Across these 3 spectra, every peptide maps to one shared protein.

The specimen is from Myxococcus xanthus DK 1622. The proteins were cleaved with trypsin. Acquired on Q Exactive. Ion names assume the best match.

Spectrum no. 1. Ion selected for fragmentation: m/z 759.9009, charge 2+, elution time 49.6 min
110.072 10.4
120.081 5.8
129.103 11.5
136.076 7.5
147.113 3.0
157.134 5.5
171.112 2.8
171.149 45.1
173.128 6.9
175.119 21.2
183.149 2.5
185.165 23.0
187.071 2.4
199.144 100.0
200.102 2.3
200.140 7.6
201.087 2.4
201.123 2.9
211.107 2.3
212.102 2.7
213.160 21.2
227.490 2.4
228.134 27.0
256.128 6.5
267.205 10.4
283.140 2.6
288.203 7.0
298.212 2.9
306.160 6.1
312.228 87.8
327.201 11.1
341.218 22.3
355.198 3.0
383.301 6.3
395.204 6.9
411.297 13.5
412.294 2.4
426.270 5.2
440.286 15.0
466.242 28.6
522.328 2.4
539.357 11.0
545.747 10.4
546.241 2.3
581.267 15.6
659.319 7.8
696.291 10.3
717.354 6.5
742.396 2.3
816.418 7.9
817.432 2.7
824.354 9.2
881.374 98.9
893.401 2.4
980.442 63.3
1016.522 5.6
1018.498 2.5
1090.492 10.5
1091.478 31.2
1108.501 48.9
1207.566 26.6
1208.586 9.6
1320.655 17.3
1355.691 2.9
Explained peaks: imm. Y 136.08 | a2 171.15 | y1 175.12 | internal VL-CO 185.17 | internal DA 187.07 | b2 199.14 | internal VQ-CO 200.14 | internal VL 213.16 | internal VQ 228.13 | b3 312.23 | internal VQV 327.20 | internal LVQ 341.22 | a4 383.30 | y3 395.20 | b4 411.30 | internal VLVQ 440.29 | y4 466.24 | b5-NH3 522.33 | b5 539.36 | y10-H2O++ 545.75 | y10-NH3++ 546.24 | y5 581.27 | y6 696.29 | y7 824.35 | y8 881.37 | y9 980.44 | y10-H2O 1090.49 | y10-NH3 1091.48 | y10 1108.50 | y11 1207.57 | y12 1320.66
Shortlist: {"VVLVQVGQDDAGYR": "very high"}

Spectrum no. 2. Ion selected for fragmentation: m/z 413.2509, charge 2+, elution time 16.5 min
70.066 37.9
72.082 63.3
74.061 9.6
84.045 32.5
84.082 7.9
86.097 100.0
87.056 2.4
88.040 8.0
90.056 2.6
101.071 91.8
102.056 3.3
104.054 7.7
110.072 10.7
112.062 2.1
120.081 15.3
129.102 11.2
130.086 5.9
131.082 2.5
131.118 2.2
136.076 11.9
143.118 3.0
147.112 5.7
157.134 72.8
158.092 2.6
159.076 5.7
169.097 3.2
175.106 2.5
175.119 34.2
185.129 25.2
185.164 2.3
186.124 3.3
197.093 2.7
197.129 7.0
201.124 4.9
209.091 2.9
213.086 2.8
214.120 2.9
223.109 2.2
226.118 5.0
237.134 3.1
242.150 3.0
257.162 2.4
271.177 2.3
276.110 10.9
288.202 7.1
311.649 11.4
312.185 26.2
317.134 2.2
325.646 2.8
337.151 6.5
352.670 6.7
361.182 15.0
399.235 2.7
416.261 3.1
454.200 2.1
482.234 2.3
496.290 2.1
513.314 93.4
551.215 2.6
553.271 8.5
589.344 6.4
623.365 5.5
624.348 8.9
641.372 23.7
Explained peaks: imm. P 70.07 | imm. Q-NH3 84.05 | imm. L/I 86.10 | imm. Q 101.07 | a2 157.13 | y1-NH3 158.09 | y1 175.12 | b2 185.13 | internal QP 226.12 | internal LQ 242.15 | y4++ 257.16 | y2-NH3 271.18 | y2 288.20 | y3-NH3 399.24 | y3 416.26 | y4-NH3 496.29 | y4 513.31 | y5-NH3 624.35 | y5 641.37
Shortlist: {"ALQPQLR": "very high"}

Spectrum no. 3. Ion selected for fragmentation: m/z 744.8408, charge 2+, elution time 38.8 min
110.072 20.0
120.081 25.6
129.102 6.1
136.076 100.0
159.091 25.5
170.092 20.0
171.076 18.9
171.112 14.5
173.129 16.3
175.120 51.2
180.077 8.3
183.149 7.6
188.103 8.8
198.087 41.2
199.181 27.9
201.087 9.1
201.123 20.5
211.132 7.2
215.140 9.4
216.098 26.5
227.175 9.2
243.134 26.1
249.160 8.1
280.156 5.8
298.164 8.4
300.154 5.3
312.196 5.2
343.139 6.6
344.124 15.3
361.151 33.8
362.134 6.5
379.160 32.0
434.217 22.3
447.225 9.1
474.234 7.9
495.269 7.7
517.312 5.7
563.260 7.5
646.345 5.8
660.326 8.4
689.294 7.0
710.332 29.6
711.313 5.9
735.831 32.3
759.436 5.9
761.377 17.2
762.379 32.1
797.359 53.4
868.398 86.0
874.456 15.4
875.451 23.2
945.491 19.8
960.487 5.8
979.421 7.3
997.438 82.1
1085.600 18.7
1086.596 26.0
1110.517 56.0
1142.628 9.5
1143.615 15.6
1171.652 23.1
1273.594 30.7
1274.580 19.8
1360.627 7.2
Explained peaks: imm. F 120.08 | imm. Y 136.08 | y1 175.12 | a2 188.10 | b2-H2O 198.09 | internal EA 201.09 | internal LE-CO 215.14 | b2 216.10 | internal LE 243.13 | b3-H2O 361.15 | b3-NH3 362.13 | b3 379.16 | y3 434.22 | b4-H2O 474.23 | y4 563.26 | y5 710.33 | precursor-H2O++ 735.83 | y6 797.36 | y7 868.40 | y8-H2O 979.42 | y8 997.44 | y9 1110.52 | y10 1273.59 | y11 1360.63
Shortlist: {"QSYLEASFEMQR": "very high"}

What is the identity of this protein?
PEGA domain-containing protein (MXAN_4589, Q1D3L6).

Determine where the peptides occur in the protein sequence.
VVLVQVGQDDAGYR (187-200), QSYLEASFEMQR (395-406), ALQPQLR (501-507).

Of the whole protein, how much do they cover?
Residue count: 33 covered of 593 total (6%).